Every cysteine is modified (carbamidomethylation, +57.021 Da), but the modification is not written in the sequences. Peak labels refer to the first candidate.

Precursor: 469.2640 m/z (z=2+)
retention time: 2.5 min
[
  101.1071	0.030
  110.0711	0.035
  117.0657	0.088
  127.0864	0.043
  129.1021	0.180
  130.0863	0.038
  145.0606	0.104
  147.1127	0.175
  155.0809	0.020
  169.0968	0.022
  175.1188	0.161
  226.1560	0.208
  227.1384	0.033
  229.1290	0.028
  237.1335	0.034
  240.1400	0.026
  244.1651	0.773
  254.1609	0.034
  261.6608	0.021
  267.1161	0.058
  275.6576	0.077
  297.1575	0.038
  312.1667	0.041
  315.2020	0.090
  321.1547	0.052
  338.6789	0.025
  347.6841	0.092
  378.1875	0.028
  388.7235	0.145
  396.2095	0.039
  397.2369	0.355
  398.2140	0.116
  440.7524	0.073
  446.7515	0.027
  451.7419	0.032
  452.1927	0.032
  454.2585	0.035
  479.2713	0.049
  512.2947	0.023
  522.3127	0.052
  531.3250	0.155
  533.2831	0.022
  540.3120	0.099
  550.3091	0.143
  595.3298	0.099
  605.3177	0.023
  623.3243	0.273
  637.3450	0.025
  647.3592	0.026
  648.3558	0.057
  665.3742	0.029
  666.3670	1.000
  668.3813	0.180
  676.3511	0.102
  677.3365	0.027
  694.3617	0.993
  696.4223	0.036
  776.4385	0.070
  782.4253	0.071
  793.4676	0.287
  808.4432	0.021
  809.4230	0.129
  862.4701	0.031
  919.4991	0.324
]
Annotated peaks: 147.11: y1 +K, 244.17: y2 +P, 315.20: y3 +A, 540.31: y5 +PQ, 793.47: y7 +PR, 397.24: y7^2, 440.75: y8^2 +S, 145.06: b2 +GS, 398.21: b4 +PR, 623.32: b6 +PQ, 312.17: b6^2, 694.36: b7 +A, 347.68: b7^2, 396.21: b8^2 +P, 129.10: y1-18, 130.09: y1-17, 226.16: y2-18, 227.14: y2-17, 776.44: y7-17, 388.72: y7-17^2, 605.32: b6-18, 676.35: b7-18, 677.34: b7-17, 338.68: b7-18^2, 117.07: a2, 595.33: a6, 666.37: a7, 169.10: AP internal, 254.16: PR internal, 297.16: PQA internal, 479.27: PRPQ internal, 550.31: PRPQA internal, 647.36: PRPQAP internal, 101.11: immonium K
First choice: GSPRPQAPK (99%)
Mods: none | Molecular formula: C40H68N14O12 | Monoisotopic mass: 936.5141 Da | Explained intensity: 76% | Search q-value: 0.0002 | Order taken from the database: P3-R4, P5-Q6

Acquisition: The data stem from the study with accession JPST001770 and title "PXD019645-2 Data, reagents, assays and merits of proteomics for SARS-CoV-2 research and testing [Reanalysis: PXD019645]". The proteins were cleaved with trypsin. The instrument was Orbitrap Fusion Lumos.